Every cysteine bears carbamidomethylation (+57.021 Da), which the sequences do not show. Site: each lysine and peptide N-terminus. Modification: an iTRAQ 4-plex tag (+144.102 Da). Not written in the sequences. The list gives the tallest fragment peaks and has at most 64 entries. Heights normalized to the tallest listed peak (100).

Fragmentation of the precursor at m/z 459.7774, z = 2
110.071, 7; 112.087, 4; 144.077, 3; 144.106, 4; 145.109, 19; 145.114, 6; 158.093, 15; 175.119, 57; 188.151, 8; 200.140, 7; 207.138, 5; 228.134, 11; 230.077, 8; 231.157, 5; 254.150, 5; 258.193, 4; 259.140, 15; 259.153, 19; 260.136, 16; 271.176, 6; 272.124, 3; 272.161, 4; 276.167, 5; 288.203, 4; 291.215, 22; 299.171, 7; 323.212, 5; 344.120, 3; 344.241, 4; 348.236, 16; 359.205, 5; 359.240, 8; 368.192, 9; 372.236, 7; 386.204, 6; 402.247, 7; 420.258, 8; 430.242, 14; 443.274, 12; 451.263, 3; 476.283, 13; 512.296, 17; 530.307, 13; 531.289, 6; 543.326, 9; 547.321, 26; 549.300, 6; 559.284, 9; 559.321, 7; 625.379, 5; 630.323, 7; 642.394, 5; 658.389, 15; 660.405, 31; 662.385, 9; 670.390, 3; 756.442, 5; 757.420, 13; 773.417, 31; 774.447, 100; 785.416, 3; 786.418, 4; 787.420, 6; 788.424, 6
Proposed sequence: NLASITR (prob. 0.99)
Mods: only the fixed ones | Theoretical neutral mass: 917.5416 Da | Precursor error: -1.5 ppm | Bonds covered: 6 of 6 | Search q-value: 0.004 | Organism: Mus musculus | Observed mass: 917.540 Da
What each peak is: y1 (175.119), y2 (276.167), y4 (476.283), y5 (547.321), y6 (660.405), b1 (259.153), b2 (372.236), b3 (443.274), b4 (530.307), y1-NH3 (158.093), y2-NH3 (259.140), y6-H2O (642.394), b4-H2O (512.296), b5-H2O (625.379), a1 (231.157), a2 (344.241), p-NH3 2+ (451.263), internal LAS-H2O (254.150), internal LAS (272.161), immonium R-NH3 (112.087), tag ion (145.109)

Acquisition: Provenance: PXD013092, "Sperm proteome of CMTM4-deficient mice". Taxon: Mus musculus. Conditions of this sample: material: sperm; itraq mix: Cmtm4 knockout and wild type. The proteins were cleaved with trypsin. Spectra from Q Exactive.